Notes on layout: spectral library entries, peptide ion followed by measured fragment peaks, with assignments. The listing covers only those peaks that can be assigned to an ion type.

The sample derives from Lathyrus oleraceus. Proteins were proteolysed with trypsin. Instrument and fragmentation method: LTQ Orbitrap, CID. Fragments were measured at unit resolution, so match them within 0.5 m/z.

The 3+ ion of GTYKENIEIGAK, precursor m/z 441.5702
158.99 5 b2
275.15 7 y3
315.82 3 y6(2+)
388.27 17 y4
394.93 11 b7-H2O(2+)
403.82 13 b7(2+)
435.62 19 parent-H2O(3+)
468.33 8 b8(2+)
499.21 2 y5-H2O
501.45 6 y9(2+)
517.27 33 y5
518.34 5 y5 iso1
524.96 3 b9(2+)
582.99 100 y10(2+)
630.38 2 y6
693.29 7 b6
694.37 2 b6 iso1
806.43 3 b7
807.42 1 b7 iso1
935.41 1 b8
Confidence: confident, 99%

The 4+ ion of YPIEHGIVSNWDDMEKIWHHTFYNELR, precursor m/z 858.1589
288.20 43 y2
356.21 17 b3-H2O
503.29 19 b4
531.54 73 y4
540.46 29 y8(2+)
640.44 27 b5
694.45 23 y5
810.50 31 b7
830.52 81 b20(3+)
841.42 100 y6
842.38 39 y6 iso1
887.24 19 y13(2+)
909.44 34 b8
910.47 18 b8 iso1
942.53 67 y7
952.67 39 y14(2+)
976.71 91 y23(3+)
1061.55 21 y8-H2O
1067.77 76 y16(2+)
1079.50 32 y8
1080.48 20 y8 iso1
1107.67 16 b18(2+)
1160.73 29 y17(2+)
1176.36 89 b19(2+)
1217.72 18 y18(2+)
1261.31 31 y19(2+)
1411.49 17 b12
Confidence: confident, 99%